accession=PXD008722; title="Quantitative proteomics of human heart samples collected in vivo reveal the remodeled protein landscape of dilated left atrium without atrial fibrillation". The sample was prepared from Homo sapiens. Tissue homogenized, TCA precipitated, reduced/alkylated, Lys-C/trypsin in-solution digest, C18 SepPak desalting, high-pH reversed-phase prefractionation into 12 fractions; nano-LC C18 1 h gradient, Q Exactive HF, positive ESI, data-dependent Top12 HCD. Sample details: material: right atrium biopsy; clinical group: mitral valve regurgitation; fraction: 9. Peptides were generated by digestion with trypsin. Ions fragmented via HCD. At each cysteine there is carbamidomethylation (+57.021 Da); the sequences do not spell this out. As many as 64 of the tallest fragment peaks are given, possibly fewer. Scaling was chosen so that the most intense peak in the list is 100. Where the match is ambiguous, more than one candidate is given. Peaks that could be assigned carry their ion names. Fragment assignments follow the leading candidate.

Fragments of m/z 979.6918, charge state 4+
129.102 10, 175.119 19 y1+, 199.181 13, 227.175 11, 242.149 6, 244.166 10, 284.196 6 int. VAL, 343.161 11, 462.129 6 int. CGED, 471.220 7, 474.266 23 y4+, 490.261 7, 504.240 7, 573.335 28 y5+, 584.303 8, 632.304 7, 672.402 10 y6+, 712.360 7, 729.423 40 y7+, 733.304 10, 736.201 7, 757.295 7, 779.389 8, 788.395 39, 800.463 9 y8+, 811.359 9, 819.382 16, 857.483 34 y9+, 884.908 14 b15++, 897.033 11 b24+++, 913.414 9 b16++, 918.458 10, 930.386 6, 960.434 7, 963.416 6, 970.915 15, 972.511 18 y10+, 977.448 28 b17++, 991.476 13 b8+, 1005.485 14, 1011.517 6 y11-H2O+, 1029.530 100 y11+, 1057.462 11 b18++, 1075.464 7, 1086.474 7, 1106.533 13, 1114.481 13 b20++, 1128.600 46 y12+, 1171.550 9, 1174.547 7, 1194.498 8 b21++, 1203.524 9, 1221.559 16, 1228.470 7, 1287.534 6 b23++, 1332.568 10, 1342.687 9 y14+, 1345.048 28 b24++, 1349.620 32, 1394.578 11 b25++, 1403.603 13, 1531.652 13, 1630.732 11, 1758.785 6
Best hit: KLVHDM[Oxidation]NHPPSGEYFGQCGGCGEDVVGDGAGVVALDR
Probability: 0.99
Modified residues: oxidation on M6
Chemical formula: C164H251N49O57S3
Theoretical neutral mass: 3914.7411 Da
Bond coverage: 19 of 36
Taxon: Homo sapiens
Residues the ladder does not order: K1-H8, P9-F15, G22-E23, A34-D36